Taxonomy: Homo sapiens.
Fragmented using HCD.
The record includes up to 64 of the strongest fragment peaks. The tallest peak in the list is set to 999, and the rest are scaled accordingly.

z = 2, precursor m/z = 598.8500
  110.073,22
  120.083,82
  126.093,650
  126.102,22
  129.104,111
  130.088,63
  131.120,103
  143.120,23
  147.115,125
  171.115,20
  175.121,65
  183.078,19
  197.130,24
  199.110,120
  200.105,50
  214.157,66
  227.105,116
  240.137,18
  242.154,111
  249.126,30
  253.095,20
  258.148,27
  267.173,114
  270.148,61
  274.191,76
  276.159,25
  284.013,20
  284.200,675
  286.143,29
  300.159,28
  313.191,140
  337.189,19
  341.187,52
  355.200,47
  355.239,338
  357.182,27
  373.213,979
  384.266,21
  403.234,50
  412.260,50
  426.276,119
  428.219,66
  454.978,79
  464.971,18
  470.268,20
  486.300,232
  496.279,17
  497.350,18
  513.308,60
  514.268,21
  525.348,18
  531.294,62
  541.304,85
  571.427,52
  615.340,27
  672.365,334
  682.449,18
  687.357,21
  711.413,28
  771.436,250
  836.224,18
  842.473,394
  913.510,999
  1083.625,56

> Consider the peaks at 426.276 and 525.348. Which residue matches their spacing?
The difference is 99.072, which corresponds to valine (V), residue mass 99.068.

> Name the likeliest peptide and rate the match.
(ac)-LKAAVGELPEK [0.95]; LK(ac)AAVGELPEK [0.05]
The peaks do not settle the modification site.

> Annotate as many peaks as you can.
y1	147.12
y2	276.16
y3	373.21
y4	486.30
y5	615.34
y6	672.37
y7	771.44
y8	842.47
y9	913.51
b2	284.20
b3	355.24
b4	426.28
b5	525.35
b7	711.41
y1-18	129.10
y1-17	130.09
y2-18	258.15
y3-18	355.20
b2-17	267.17
a5	497.35
AV-28 internal	143.12
AV internal	171.12
PE-28 internal	199.11
PE internal	227.11
AAV internal	242.15
VGE internal	286.14
GEL internal	300.16
AVGE internal	357.18